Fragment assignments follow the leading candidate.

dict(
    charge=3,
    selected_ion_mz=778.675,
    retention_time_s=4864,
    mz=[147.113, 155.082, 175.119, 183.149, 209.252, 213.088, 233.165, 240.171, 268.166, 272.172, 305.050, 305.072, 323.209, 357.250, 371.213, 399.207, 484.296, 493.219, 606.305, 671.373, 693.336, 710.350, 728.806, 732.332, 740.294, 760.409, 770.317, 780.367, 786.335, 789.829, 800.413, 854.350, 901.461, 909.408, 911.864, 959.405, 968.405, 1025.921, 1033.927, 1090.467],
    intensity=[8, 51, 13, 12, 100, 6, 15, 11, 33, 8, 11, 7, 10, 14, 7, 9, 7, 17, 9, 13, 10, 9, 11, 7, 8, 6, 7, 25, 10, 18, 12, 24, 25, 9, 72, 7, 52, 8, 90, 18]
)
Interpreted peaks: 155.08 = b2+, 175.12 = y1+, 240.17 = a3+, 268.17 = b3+, 371.21 = a4+, 399.21 = b4+, 493.22 = y4+, 606.31 = y5+, 693.34 = y6+, 740.29 = y13++, 780.37 = y7+, 789.83 = y14++, 854.35 = y15++, 909.41 = y8+, 911.86 = y16++, 959.41 = y17-H2O++, 968.41 = y17++, 1033.93 = y18++, 1090.47 = y19++
Ranking:
  GPIMLDEVEC[Carbamidomethyl]TGTESSLASC[Carbamidomethyl]R + a sodium ion in place of a proton (+21.982 Da) (site open) (probable, 90%)
Neutral mass: 2333.003 Da

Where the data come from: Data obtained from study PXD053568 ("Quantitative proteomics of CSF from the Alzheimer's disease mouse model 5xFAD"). Material from Mus musculus was analysed. Experimental condition: material: cerebrospinal fluid. Peptides were generated by digestion with trypsin. Acquisition details: instrument Q Exactive HF, fragmentation HCD.